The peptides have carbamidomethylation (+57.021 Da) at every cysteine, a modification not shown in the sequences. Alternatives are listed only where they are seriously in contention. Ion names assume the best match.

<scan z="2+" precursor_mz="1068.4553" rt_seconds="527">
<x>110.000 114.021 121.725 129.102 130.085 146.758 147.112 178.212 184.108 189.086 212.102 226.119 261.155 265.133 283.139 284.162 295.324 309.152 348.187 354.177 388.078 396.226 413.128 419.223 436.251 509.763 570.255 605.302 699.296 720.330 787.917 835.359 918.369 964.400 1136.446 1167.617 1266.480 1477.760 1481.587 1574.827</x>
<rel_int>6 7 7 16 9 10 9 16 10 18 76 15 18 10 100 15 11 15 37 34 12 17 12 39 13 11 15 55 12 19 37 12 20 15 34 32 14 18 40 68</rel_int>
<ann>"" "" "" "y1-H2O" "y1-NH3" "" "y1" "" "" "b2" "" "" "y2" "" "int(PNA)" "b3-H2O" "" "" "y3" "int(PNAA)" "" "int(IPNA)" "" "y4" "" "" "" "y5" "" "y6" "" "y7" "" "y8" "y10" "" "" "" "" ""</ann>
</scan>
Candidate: TSIPNAASEEGDEDDWASNK
Estimated confidence: confident, 99%
Molecular formula: C87H130N24O39 | Theoretical neutral mass: 2134.8927 Da | Explained intensity: 48% | Bonds covered: 10 of 19 | Observed mass: 2134.896 Da | Residues the ladder does not order: T1-S2, I3-E10, G11-D12

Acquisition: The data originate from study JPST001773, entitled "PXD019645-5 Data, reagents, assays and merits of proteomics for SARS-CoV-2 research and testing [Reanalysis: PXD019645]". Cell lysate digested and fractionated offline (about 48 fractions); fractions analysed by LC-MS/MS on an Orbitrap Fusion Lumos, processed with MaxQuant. enzyme=trypsin. Measurements were performed with Orbitrap Fusion Lumos as the instrument.